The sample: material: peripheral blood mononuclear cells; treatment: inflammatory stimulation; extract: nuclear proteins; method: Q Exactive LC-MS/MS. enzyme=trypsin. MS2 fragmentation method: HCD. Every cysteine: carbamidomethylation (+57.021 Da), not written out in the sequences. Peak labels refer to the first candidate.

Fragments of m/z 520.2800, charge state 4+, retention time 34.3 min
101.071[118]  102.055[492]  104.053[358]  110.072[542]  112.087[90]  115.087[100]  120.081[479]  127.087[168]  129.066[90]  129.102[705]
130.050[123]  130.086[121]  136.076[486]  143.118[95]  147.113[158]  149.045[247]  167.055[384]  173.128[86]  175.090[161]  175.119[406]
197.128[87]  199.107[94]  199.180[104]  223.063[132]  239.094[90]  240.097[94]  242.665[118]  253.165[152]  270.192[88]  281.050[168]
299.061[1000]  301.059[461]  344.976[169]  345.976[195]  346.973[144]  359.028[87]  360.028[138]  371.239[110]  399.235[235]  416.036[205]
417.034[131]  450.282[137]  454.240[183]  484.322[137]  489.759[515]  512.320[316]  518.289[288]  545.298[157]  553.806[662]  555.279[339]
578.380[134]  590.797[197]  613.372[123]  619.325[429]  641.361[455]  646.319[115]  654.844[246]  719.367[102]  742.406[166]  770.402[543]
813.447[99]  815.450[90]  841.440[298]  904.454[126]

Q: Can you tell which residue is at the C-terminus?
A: K = lysine.

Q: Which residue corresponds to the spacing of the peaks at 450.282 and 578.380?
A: Gap: 128.098 | Match: lysine (K) | Residue mass: 128.095

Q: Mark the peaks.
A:
| m/z | ion |
|---|---|
| 147.113 | y1 |
| 450.282 | y3 |
| 578.380 | y4 |
| 518.289 | y8^2+ |
| 553.806 | y9^2+ |
| 619.325 | y10^2+ |
| 654.844 | y11^2+ |
| 719.367 | y12^2+ |
| 270.192 | b2 |
| 399.235 | b3 |
| 512.320 | b4 |
| 641.361 | b5 |
| 770.402 | b6 |
| 841.440 | b7 |
| 129.102 | y1-H2O |
| 130.086 | y1-NH3 |
| 545.298 | y9-NH3^2+ |
| 253.165 | b2-NH3 |
| 127.087 | b2-NH3^2+ |
| 371.239 | a3 |
| 484.322 | a4 |
| 742.406 | a6 |
| 813.447 | a7 |
| 102.055 | imm(E) |
| 104.053 | imm(M) |
| 112.087 | imm(R-NH3) |
| 120.081 | imm(F) |

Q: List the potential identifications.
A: IRELEEAMAGERDKFRK - highly likely

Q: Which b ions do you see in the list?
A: b2, b3, b4, b5, b6 and b7.